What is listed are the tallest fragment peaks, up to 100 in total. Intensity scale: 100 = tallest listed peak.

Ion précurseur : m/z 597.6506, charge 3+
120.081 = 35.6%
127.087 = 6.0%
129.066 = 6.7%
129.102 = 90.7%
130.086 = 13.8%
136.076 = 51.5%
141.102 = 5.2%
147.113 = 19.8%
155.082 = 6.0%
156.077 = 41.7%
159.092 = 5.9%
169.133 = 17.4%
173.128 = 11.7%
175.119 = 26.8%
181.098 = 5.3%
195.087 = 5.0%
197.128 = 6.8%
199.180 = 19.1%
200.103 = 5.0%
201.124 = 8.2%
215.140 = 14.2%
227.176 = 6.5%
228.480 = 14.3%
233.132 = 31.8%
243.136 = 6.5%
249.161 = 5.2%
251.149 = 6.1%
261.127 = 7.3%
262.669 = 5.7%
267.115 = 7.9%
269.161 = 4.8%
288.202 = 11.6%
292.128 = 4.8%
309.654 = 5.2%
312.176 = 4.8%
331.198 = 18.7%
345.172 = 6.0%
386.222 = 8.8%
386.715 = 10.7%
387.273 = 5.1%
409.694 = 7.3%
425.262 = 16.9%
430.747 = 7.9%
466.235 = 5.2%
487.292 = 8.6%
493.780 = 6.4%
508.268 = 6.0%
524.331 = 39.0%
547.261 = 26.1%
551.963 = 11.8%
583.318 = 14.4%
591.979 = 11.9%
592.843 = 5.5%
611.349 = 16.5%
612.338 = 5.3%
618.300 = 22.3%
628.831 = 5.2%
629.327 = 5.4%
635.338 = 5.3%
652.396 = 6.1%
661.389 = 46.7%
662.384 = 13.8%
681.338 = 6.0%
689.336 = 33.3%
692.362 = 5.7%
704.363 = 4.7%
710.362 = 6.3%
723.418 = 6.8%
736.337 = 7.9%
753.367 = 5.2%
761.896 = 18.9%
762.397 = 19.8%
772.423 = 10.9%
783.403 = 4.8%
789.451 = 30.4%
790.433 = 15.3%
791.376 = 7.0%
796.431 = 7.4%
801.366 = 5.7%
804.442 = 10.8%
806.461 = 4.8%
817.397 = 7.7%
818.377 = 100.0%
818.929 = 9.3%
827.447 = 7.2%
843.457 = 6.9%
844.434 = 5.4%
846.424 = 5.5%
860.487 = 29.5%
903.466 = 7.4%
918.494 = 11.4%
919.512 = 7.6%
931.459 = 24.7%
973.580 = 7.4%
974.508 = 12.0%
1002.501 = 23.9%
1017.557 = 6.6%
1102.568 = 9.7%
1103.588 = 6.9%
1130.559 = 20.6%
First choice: RFQDAAELAQHVRLH (prob. 99%)
PTMs: none; Precursor mass error: -2.0 ppm; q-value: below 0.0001; Source protein: Zinc finger protein 580 (ZNF580, Q9UK33); Organism: Homo sapiens; Residues whose order the peaks leave open: R1-D4
What each peak is: 818.377 b7; 661.389 y5; 156.077 y1; 524.331 y4; 120.081 Imm-F; 689.336 b6; 789.451 y6; 860.487 y7; 547.261 b4; 931.459 b8; 1002.501 b9; 618.300 b5; 1130.559 b10; 762.397 b13++ isotope; 761.896 b13++; 331.198 y5++; 425.262 y3; 215.140 internal EL-CO; 974.508 a9; 591.979 precursor-NH3+++; 772.423 y6-NH3; 386.715 y6-NH3++; 1102.568 a10; 487.292 y8++; 430.747 y7++; 903.466 a8; 973.580 y8; 409.694 b7++; 843.457 y7-NH3; 243.136 internal EL; 251.149 y2-H2O; 345.172 b6++; 262.669 y4++; 309.654 b5++; 466.235 b8++; 200.103 internal AQ; 269.161 y2

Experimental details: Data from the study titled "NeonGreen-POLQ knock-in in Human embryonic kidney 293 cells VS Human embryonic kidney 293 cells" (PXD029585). Organism: Homo sapiens. Experimental condition: strain: HEK-293T; material: nuclear extract; extract: mNeonGreen-Trap immunoprecipitation. Digest: trypsin. MS instrument: Orbitrap Exploris 480 | fragmentation: HCD.